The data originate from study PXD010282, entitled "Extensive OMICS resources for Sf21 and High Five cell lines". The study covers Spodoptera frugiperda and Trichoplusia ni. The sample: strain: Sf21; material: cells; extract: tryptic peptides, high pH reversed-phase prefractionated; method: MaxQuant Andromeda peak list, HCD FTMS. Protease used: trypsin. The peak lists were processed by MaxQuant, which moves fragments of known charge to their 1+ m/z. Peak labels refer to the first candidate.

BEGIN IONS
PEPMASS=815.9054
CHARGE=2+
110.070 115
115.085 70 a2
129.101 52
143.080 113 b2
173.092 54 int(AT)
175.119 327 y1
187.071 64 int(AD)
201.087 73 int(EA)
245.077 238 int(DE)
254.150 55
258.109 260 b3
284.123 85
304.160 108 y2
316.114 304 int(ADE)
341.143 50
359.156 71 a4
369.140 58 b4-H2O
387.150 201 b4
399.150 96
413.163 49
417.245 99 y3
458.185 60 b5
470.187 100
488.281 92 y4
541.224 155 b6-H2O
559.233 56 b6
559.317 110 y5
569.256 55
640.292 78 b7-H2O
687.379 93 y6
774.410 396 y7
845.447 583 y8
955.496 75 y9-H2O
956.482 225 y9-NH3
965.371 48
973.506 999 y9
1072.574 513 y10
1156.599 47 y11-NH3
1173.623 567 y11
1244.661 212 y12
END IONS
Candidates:
1. AADEATVQASQAALER	0.99
Modified residues: none | Theoretical neutral mass: 1629.7958 Da | Precursor mass error: +0.3 ppm | Backbone bonds with an ion: 14 of 15 | Measured neutral mass: 1629.796 Da | Order not shown by the fragments: none